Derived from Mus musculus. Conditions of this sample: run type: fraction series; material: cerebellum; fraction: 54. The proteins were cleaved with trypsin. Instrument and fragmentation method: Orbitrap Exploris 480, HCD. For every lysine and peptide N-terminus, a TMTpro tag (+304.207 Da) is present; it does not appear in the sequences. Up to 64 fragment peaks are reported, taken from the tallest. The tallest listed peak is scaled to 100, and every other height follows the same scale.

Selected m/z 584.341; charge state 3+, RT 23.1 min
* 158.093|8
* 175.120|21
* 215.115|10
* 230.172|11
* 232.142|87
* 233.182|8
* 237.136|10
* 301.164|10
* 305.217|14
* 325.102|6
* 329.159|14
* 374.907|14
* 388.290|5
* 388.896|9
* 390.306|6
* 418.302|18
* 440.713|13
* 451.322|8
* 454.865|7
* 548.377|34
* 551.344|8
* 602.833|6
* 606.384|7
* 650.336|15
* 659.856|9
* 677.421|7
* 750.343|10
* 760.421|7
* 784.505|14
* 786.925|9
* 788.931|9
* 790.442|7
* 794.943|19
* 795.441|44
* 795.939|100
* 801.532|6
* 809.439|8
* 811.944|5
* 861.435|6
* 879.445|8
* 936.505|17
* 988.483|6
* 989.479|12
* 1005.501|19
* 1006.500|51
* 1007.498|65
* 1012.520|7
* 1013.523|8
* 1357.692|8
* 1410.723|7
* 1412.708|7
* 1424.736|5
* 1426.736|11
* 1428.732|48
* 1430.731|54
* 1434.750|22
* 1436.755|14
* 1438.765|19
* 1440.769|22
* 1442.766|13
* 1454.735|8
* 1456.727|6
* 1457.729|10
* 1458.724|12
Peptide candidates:
- SEEQTAPRPK: 0.90
Molecular formula: C63[13C]14H129N17[15N]4O24
Cleavages seen: 5 of 9
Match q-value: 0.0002
From protein: NALCN channel auxiliary factor 1 (Nalf1, Q8CCS2)
Protein positions: 390-399
Neutral mass: 1750.001 Da
Stretches of unproven order: S1-E3, Q4-T5, P7-R8
Fragment annotation:
305.22  intact tag
451.32  y1
548.38  y2
551.34  y7²⁺
650.34  b3
784.51  y4-NH3
801.53  y4
861.44  b5-H2O
879.45  b5
Likely co-fragmented peptide: ISTASGDGR, 2+, precursor 584.32. Ions: y1 175.12, y2 232.14, b3 606.38, b4 677.42, y8 750.34, b7 936.51